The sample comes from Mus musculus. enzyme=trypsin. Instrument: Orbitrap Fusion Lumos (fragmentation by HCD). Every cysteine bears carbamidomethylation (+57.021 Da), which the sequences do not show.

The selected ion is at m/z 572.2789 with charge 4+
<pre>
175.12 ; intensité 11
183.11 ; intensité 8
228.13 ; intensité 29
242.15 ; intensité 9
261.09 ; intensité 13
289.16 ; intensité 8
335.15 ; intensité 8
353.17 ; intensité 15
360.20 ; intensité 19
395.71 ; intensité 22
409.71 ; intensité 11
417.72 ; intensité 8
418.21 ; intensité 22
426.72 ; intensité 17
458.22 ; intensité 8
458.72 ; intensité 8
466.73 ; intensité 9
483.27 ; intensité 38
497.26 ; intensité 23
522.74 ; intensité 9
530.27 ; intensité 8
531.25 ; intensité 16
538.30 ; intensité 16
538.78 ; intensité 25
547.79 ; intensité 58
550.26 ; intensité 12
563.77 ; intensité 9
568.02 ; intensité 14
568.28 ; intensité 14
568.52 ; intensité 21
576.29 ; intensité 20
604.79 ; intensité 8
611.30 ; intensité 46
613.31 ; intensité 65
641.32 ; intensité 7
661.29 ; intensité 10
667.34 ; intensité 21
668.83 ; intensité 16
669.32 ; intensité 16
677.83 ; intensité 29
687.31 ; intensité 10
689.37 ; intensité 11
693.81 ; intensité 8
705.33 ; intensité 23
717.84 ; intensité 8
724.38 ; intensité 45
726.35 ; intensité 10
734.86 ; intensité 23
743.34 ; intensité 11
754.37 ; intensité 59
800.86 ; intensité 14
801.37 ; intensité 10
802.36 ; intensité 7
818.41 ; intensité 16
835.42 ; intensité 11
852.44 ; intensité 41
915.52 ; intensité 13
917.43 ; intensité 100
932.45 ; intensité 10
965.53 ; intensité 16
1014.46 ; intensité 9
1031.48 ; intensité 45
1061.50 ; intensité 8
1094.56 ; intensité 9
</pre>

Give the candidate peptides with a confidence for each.
KKM(ox)EGDLNEMEIQLNHANR
Posterior probability: 0.99

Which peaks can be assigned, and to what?
175.12 is y1+, 228.13 is int LN, 242.15 is int IQ, 261.09 is int EM, 289.16 is y2+, 353.17 is b6++, 360.20 is y3+, 409.71 is b7++, 418.21 is y7-NH3++, 426.72 is y7++, 458.22 is b8-NH3++, 466.73 is b8++, 483.27 is y8++, 497.26 is y4+, 522.74 is b9-NH3++, 531.25 is b9++, 538.78 is y9-H2O++, 547.79 is y9++, 568.02 is precursor-NH3++++, 568.28 is precursor-NH3++++ iso1, 604.79 is y10-NH3++, 611.30 is y5+, 613.31 is y10++, 641.32 is b6-CH4SO+, 661.29 is b11++, 668.83 is y11-H2O++, 669.32 is y11-NH3++, 677.83 is y11++, 687.31 is b6-H2O+, 705.33 is b6+, 717.84 is b12++, 724.38 is y6+, 726.35 is y12-NH3++, 734.86 is y12++, 801.37 is b7-NH3+, 818.41 is b7+, 835.42 is y7-NH3+, 852.44 is y7+, 932.45 is b8+, 965.53 is y8+, 1061.50 is b9+, 1094.56 is y9+

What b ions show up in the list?
b6, b7, b8, b9, b11 and b12.